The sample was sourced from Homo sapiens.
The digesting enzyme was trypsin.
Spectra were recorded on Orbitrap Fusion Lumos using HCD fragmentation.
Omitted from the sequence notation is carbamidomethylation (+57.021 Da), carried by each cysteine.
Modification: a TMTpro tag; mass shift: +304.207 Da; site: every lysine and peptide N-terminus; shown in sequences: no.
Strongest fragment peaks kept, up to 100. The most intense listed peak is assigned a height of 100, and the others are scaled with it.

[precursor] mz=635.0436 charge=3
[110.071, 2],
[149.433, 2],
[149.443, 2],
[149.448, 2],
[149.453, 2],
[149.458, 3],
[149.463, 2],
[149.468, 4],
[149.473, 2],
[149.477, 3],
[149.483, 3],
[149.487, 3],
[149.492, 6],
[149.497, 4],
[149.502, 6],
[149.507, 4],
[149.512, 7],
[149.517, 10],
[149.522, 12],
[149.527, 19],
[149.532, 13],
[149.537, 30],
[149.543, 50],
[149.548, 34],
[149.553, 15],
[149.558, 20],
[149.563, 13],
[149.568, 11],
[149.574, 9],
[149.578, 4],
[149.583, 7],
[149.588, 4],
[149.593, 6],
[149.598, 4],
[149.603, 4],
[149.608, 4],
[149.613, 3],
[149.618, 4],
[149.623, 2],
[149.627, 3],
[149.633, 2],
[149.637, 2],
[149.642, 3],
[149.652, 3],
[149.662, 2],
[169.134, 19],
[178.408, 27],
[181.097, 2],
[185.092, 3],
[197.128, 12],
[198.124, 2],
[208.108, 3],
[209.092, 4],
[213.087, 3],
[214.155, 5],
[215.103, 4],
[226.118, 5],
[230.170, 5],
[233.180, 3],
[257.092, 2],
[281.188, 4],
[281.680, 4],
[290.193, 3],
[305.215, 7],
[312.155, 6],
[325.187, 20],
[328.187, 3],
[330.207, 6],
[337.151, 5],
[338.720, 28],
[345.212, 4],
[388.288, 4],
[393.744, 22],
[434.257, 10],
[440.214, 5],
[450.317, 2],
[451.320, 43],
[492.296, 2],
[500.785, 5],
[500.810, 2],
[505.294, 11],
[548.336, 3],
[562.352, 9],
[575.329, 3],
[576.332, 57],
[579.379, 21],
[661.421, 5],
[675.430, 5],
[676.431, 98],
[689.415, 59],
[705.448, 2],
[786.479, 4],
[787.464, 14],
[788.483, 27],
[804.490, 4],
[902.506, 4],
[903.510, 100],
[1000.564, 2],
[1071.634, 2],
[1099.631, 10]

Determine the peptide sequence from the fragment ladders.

The precursor at m/z 635.0436, charge 3+, has a neutral mass of 1902.109 Da.

In the y series, reading runs from the C-terminus and begins at water plus a proton (19.018):
y1 451.320: +432.302 = K(+304.21)
y2 579.379: +128.059 = Q
y3 676.431: +97.052 = P
y4 804.490: +128.059 = Q
What is left from the last y ion to MH+: 1098.63 = a stretch that the mass alone does not identify

b ladder, starting at 1.007 for a proton, read from the N-terminus:
b1 434.257: +433.250 = E with the terminal +304.21
b2 505.294: +71.037 = A
b3 576.332: +71.038 = A
b4 689.415: +113.083 = L/I
b5 788.483: +99.068 = V
b6 903.510: +115.027 = D
b7 1000.564: +97.054 = P
b8 1099.631: +99.067 = V

Calculated mass 1902.107 Da; matched peptide EAAIVDPVQPQK. These steps cannot tell L from I.

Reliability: 99%
Identified fragments:
- 169.134: internal-PV-CO
- 185.092: internal-DP-CO
- 197.128: internal-PV
- 198.124: internal-QP-CO
- 213.087: internal-DP
- 215.103: internal-VD
- 226.118: internal-QP
- 281.680: y2-NH3++
- 290.193: y2++
- 305.215: intact tag
- 312.155: internal-VDP
- 325.187: internal-PVQ
- 328.187: internal-IVD
- 330.207: y3-NH3++
- 338.720: y3++
- 434.257: b1
- 440.214: internal-DPVQ
- 451.320: y1
- 492.296: y6-NH3++
- 500.810: y6++
- 505.294: b2
- 548.336: a3
- 562.352: y2-NH3
- 576.332: b3
- 579.379: y2
- 661.421: a4
- 676.431: y3
- 689.415: b4
- 786.479: y4-H2O
- 787.464: y4-NH3
- 788.483: b5
- 804.490: y4
- 903.510: b6
- 1000.564: b7
- 1071.634: a8
- 1099.631: b8